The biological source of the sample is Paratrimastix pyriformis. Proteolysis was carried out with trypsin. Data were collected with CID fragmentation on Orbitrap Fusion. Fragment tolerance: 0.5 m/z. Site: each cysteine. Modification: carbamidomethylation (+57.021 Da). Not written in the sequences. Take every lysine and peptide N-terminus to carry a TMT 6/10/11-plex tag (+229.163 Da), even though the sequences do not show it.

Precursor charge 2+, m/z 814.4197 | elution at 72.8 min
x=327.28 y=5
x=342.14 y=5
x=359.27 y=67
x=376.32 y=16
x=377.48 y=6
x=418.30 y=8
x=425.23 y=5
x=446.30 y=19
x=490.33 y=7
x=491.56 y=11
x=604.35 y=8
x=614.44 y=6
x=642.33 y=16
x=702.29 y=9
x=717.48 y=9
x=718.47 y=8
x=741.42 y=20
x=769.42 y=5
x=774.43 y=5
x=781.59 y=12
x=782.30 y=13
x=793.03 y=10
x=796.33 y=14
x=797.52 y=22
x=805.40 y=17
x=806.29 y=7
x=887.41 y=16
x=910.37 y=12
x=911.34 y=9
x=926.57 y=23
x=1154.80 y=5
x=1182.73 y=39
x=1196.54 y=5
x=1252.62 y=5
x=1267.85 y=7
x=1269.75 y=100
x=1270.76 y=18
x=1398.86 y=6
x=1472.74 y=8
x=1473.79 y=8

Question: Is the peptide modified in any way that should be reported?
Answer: None.

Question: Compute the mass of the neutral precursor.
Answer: It is 1626.825 Da, since (m/z − 1.00728) × 2 gives that value.

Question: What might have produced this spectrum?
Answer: SEPVVGQPMDPSR, very high, 99%

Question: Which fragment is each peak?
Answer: 342.14 y3-17 | 359.27 y3 | 418.30 a2 | 446.30 b2 | 614.44 a4 | 642.33 b4 | 702.29 y6 | 741.42 b5 | 805.40 prec-18^2 | 887.41 y8 | 926.57 b7 | 1154.80 b9 | 1182.73 y11 | 1252.62 b10-17 | 1269.75 b10 | 1270.76 b10+i

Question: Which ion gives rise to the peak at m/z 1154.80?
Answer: m/z 1154.80: b9, the first 9 residues (SEPVVGQPM), charge 1+.